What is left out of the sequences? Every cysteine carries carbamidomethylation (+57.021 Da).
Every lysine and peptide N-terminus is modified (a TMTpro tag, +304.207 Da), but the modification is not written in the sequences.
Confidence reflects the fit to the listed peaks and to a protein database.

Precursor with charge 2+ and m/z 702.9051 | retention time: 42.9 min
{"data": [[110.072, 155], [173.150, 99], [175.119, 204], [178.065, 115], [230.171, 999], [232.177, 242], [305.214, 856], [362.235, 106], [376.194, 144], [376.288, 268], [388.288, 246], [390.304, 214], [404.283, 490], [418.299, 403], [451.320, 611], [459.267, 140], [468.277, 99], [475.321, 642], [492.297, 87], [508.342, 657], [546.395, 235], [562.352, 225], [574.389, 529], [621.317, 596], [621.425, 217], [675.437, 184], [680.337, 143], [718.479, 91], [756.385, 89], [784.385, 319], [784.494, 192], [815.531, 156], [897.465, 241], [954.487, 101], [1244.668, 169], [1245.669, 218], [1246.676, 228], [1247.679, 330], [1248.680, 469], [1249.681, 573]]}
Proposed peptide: GGSDYLGK (confidence 0.99)
Monoisotopic mass: 1403.7906 Da; Observed mass: 1403.796 Da; Peptide ends: one end was not made by the enzyme; Residues whose order the peaks leave open: G2-D4
Explained peaks: 305.214 cleaved tag | 362.235 b1 | 451.320 y1 | 508.342 y2 | 621.317 b4 | 621.425 y3 | 756.385 a5 | 784.385 b5 | 784.494 y4 | 897.465 b6 | 954.487 b7

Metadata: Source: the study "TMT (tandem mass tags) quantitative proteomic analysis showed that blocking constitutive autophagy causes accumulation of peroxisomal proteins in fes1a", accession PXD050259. This one is from Arabidopsis thaliana. The study asks how autophagy contributes to acquired thermotolerance in Arabidopsis lacking the HSP70 co-chaperone FES1a. atg7 and atg7 fes1a seedlings were heat-acclimated, exposed to lethal heat stress and allowed to recover for 24 h, with unstressed seedlings as controls, in three biological replicates. Proteomes were compared by TMT quantitative proteomics. The peptides result from digestion with trypsin. Spectra were acquired by HCD fragmentation; the instrument was Q Exactive HF.